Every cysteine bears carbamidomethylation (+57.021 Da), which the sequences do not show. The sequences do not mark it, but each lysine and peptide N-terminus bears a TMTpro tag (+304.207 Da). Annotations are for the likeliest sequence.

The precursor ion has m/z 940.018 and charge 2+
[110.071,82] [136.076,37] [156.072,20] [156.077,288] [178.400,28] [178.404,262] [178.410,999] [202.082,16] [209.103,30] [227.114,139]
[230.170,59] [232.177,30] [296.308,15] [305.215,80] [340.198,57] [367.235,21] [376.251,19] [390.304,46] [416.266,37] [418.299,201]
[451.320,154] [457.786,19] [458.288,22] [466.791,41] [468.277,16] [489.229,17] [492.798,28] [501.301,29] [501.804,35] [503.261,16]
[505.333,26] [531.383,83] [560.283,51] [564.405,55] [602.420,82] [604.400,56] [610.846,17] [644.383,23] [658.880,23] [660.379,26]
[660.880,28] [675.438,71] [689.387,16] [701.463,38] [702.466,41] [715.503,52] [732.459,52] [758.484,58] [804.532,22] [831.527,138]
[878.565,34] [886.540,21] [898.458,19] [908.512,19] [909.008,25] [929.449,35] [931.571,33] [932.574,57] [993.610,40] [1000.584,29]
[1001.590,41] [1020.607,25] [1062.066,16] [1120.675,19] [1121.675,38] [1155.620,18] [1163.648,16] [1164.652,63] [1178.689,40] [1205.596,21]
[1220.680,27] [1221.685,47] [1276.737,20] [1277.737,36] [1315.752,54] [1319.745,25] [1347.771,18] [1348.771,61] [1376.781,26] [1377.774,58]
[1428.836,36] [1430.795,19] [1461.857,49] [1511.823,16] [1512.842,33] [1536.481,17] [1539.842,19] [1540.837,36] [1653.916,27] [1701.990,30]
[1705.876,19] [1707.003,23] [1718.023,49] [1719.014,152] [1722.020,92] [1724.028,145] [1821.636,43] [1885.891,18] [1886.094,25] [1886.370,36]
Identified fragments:
| m/z | ion |
|---|---|
| 110.071 | immonium H |
| 136.076 | immonium Y |
| 156.077 | y1 |
| 209.103 | y2-H2O |
| 227.114 | y2 |
| 305.215 | cleaved tag |
| 340.198 | y3 |
| 390.304 | a1 |
| 418.299 | b1 |
| 503.261 | y4 |
| 505.333 | b2 |
| 560.283 | y5 |
| 604.400 | b3 |
| 675.438 | b4 |
| 732.459 | b5 |
| 831.527 | b6 |
| 929.449 | y9-H2O |
| 932.574 | b7 |
| 1001.590 | b8-H2O |
| 1220.680 | b10 |
| 1319.745 | b11 |
| 1348.771 | a12 |
| 1376.781 | b12 |
| 1539.842 | b13 |
Suggested sequence: ISVAGVTSSNVGYLAH - 99%
Formula: C77[13C]7H136N20[15N]2O26 | Monoisotopic mass: 1878.0172 Da | Backbone bonds with an ion: 13 of 15 | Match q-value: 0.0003 | Species: Homo sapiens | Measured neutral mass: 1878.021 Da | Specificity: one end was not made by the enzyme | Order not fixed by the main ion series: S8-N10

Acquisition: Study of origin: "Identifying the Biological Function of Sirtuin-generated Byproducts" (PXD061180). Organism of origin: Homo sapiens. Conditions of this sample: strain: HCT116; material: cell lysate; extract: soluble fraction after 48-58 °C heat gradient; multiplexed treatments: water control, O-acetyl-ADP-ribose, ADP-ribose, nicotinamide, NAD, AMP (1 mM each). Proteolytic enzyme: trypsin. Spectra from Orbitrap Fusion Lumos, fragmentation method HCD.